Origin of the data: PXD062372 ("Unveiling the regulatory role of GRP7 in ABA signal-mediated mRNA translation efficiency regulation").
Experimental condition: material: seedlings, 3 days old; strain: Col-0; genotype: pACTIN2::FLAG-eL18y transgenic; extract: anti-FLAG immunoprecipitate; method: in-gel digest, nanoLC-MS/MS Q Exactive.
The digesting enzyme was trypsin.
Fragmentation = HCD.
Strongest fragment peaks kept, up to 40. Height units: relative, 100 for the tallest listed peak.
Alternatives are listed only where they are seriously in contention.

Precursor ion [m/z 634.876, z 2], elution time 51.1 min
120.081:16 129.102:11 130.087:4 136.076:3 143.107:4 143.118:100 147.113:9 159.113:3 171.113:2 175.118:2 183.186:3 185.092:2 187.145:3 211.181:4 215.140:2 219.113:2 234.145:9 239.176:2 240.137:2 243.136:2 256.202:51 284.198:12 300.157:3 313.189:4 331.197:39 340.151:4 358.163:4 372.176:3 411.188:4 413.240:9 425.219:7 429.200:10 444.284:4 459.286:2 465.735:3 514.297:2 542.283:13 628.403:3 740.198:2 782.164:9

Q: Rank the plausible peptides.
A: [+57.0215]-ILEEVAIIPSK 0.90

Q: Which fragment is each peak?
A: 129.102 y1-H2O, 130.087 y1-NH3, 143.118 a1, 147.113 y1, 171.113 b1, 185.092 internal PS, 215.140 internal LE-CO, 234.145 y2, 243.136 internal LE, 256.202 a2, 284.198 b2, 300.157 internal EVA, 313.189 y3-H2O, 331.197 y3, 340.151 internal EEV-H2O, 358.163 internal EEV, 372.176 internal LEE, 413.240 b3, 429.200 internal EEVA, 444.284 y4, 542.283 b4, 628.403 y6